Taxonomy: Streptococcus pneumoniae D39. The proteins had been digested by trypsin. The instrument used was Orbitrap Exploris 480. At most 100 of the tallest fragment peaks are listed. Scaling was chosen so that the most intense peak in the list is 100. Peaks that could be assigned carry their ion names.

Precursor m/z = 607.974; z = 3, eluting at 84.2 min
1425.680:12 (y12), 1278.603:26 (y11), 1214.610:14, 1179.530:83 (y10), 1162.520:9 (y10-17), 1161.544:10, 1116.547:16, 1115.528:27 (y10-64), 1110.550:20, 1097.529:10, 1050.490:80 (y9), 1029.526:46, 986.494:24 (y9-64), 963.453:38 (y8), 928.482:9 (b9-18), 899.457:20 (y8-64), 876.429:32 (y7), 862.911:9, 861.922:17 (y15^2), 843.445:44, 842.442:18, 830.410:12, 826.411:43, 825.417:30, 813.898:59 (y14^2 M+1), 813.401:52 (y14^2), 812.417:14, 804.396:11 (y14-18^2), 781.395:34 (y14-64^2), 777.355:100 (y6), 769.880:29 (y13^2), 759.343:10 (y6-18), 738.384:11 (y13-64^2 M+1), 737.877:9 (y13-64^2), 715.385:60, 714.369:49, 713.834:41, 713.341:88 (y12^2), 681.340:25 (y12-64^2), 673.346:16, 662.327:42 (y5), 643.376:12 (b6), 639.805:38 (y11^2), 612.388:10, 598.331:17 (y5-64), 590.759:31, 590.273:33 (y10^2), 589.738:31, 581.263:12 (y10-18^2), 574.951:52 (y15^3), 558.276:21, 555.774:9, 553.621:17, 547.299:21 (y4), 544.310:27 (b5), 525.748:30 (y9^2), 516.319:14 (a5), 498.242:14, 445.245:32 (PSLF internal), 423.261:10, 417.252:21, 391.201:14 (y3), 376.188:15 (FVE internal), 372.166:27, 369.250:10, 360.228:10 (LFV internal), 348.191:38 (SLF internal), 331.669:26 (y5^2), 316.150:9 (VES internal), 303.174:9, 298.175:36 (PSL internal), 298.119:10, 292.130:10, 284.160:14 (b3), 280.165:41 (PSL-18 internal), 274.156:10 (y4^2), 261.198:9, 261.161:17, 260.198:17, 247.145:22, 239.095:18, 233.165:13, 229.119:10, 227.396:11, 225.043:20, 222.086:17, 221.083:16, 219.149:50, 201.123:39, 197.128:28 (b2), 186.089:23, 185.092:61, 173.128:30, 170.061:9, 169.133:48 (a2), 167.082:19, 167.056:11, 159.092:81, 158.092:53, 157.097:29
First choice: VPSLFVESSVDDRPM[+15.9949]K
Chance of being right: 99%
Molecular formula: C79H128N20O27S | Calculated mass: 1820.8979 Da | Backbone bonds with an ion: 13 of 15 | Protein: Manganese ABC transporter substrate-binding lipoprotein PsaA (psaA, P0A4G2) | Protein positions: 248-263 | Protein's organism: Streptococcus pneumoniae | Residues the ladder does not order: P14-K16